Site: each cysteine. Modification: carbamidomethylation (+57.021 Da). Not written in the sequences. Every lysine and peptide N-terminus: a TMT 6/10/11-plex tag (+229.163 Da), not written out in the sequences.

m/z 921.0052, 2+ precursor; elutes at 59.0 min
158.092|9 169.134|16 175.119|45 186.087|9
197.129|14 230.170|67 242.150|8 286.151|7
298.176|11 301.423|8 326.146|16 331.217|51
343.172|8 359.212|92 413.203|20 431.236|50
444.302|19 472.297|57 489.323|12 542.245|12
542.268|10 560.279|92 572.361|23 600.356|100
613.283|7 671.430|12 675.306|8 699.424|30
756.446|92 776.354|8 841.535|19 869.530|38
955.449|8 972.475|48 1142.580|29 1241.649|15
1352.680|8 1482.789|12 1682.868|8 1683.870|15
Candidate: ELQVGIPVTDEAGQR
Confidence in the match: 0.99
Calculated mass: 1839.9893 Da
Precursor error: +3.5 ppm
Intensity explained: 95%
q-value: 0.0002
Order not shown by the fragments: P7-V8, A12-Q14
Assignments:
b(3) 600.356
b(1) 359.212
b(5) 756.446
y(5) 560.279
tag ion 230.170
b(2) 472.297
a(1) 331.217
y(4) 431.236
y(9) 972.475
y(1) 175.119
b(6) 869.530
b(4) 699.424
y(11) 1142.580
a(3) 572.361
int(PVTD) 413.203
a(6) 841.535
a(2) 444.302
int(PV-CO) 169.134
y(12) 1241.649
int(PV) 197.129
y(14) 1482.789
a(4) 671.430
int(PVTDE) 542.245
int(PVT) 298.176
y(5)-H2O 542.268
y(1)-NH3 158.092
int(GQ) 186.087
int(LQ) 242.150
y(7) 776.354
y(3)-NH3 343.172
y(6) 675.306
y(13)-NH3 1352.680
y(9)-NH3 955.449
int(PVTDEA) 613.283
y(2)-NH3 286.151

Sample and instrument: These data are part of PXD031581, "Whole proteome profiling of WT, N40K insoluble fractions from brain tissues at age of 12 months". In terms of species, the sample is from Mus musculus. Insoluble proteome of hippocampus from 12-month-old wild-type and N40K transgenic mice (splicing-related Alzheimer's disease model) was profiled to find protein changes in insoluble fractions. Samples were TMT-multiplexed and fractionated by basic pH reverse-phase chromatography before LC-MS/MS. Experimental condition: run type: fraction series; material: hippocampus; time: 12 months of age; extract: RIPA-insoluble fraction (8 M urea, 2% SDS); tmt mix: wild type and N40K transgenic; fraction: 35. Proteins were subjected to digestion with trypsin. MS2 spectra: HCD, acquired on Q Exactive HF.